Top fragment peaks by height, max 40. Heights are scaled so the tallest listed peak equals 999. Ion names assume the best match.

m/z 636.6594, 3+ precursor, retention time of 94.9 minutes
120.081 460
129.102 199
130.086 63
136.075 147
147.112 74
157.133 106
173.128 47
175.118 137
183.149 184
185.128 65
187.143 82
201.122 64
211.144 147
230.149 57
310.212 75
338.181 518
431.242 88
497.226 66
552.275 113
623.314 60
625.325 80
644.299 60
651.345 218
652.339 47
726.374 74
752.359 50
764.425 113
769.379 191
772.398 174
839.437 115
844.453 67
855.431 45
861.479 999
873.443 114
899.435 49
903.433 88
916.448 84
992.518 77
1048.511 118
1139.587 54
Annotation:
* 175.12 = y(1) +R
* 338.18 = y(2) +Y
* 552.28 = y(4) +VD
* 651.35 = y(5) +V
* 764.43 = y(6) +L
* 861.48 = y(7) +P
* 431.24 = y(7)++
* 992.52 = y(8) +M
* 1139.59 = y(9) +F
* 726.37 = y(12)++ +PSQ
* 769.38 = b(7)
* 916.45 = b(8) +F
* 844.45 = y(7)-NH3
* 625.33 = y(10)-H2O++
* 623.31 = b(6)-H2O
* 752.36 = b(7)-NH3
* 183.15 = internal PL-CO
* 211.14 = internal PL
* 310.21 = internal PLV
* 644.30 = internal PSPSQF
* 120.08 = imm(F)
* 136.08 = imm(Y)
Putative IDs: {"(+43.01)-TKPSPSQFMPLVVDYR": 0.99}
Modified residues: carbamylation on the N-terminus
Chemical formula: C86H134N22O25S
Calculated monoisotopic mass: 1906.9611 Da
Precursor error: -2.5 ppm
Cleavages seen: 9 of 15
Source protein: Polyribonucleotide nucleotidyltransferase 1, mitochondrial (PNPT1, Q8TCS8)
Residues: 88-103
Precursor neutral mass: 1906.956 Da

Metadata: Sample organism: Homo sapiens. For digestion, trypsin was used. The fragmentation method was HCD.